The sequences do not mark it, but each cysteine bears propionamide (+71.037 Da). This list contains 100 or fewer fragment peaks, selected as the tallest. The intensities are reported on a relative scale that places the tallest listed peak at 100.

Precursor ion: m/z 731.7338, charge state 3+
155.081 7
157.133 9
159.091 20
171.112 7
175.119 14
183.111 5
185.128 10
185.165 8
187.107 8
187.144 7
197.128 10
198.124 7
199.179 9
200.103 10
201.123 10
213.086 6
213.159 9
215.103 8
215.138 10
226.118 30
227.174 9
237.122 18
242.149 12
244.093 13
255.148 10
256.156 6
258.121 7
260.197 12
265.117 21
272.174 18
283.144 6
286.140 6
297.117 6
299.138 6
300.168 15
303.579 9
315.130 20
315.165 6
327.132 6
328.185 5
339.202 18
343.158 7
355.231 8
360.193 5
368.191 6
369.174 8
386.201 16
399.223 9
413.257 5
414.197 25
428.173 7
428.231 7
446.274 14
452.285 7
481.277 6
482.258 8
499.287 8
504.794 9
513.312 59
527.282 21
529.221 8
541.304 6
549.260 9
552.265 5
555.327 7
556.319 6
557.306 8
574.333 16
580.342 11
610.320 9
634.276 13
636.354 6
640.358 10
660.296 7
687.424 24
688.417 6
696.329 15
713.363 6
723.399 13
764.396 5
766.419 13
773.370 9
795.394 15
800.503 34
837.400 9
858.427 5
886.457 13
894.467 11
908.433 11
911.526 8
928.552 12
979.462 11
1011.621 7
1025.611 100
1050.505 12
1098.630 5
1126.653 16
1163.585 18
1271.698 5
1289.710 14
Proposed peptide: AGADVIITYYTPQLLQWLK [99%]
PTMs: none
Formula: C105H161N23O28
Mass error: -3.9 ppm
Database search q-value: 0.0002
Organism: Bos taurus
Observed mass: 2192.180 Da
Order taken from the database: A1-A3, T8-Y9, L18-K19
Fragment assignments: 1025.611 y8, 513.312 y8(2+), 800.503 y6, 226.118 int. PQ, 414.197 b5, 687.424 y5, 265.117 int. TY, 527.282 b6, 315.130 b4, 159.091 imm(W), 237.122 int. TY-CO, 339.202 int. PQL, 386.201 a5, 574.333 y4, 1126.653 y9, 1289.710 y10, 446.274 y3, 244.093 int. GAD, 886.457 b9-H2O, 766.419 int. PQLLQW, 723.399 b8-H2O, 242.149 int. QL, 260.197 y2, 928.552 y7, 580.342 int. PQLLQ, 200.103 b3, 640.358 b7, 197.128 int. IT-H2O, 215.138 int. IT, 199.179 int. II-CO, 227.174 int. II, 504.794 y8-NH3(2+), 399.223 int. ADVI, 213.159 int. VI, 215.103 int. DV, 557.306 y4-NH3, 911.526 y7-NH3, 355.231 int. QLL, 185.165 int. VI-CO, 187.107 int. DV-CO, 499.287 a6, 187.144 int. IT-CO, 555.327 y9-NH3(2+), 452.285 int. PQLL, 198.124 int. PQ-CO, 343.158 int. GADV, 428.231 int. LQW, 556.319 y4-H2O, 299.138 int. YY-CO, 286.140 int. ADV, 327.132 int. YY, 636.354 y10-H2O(2+), 297.117 b4-H2O, 328.185 int. DVI, 1271.698 y10-H2O
Probably co-isolated: WLLAAAGVEFEEK [z=2] - 300.168 b2, 413.257 b3, 552.265 y4, 837.400 y7, 908.433 y8, 1050.505 y10, 1163.585 y11

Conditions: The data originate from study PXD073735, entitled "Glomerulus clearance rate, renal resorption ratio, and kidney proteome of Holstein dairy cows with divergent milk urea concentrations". The sample comes from Bos taurus. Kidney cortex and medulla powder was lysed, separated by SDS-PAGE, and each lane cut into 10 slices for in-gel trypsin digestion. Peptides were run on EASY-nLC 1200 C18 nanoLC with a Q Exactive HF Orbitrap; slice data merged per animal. The sample: strain: German Holstein; material: kidney cortex and medulla; medium: total mixed ration, 15% crude protein. The digestion used trypsin. Instrument: Q Exactive HF.